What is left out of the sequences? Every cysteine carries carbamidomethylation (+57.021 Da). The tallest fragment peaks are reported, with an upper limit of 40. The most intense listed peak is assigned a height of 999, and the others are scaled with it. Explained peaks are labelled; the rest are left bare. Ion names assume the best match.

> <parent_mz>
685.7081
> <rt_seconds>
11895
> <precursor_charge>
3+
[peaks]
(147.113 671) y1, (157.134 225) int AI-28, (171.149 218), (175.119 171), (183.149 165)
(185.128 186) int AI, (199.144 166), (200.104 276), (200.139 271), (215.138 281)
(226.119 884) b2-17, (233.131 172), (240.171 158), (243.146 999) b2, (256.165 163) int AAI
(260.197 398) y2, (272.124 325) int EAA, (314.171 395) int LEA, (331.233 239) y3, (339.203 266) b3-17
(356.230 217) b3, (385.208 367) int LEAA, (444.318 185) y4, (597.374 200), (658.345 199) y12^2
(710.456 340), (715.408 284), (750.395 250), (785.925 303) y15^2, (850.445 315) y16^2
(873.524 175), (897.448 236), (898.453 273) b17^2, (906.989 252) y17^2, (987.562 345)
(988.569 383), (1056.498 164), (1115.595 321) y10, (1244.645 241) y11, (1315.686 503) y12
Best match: (carb)-AKLEAAIAEAEERGELALK
Confidence in the match: 98%
Formula: C88H151N25O31 | Theoretical neutral mass: 2054.1008 Da | Matched intensity: 65% | Taxon: Homo sapiens | Residues the ladder does not order: A1-K2, A5-I7, A10-E15

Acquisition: Source species: Homo sapiens. Recorded for this sample: material: cell line; strain: OVKATE. Digestion protease: trypsin. Fragmentation = HCD.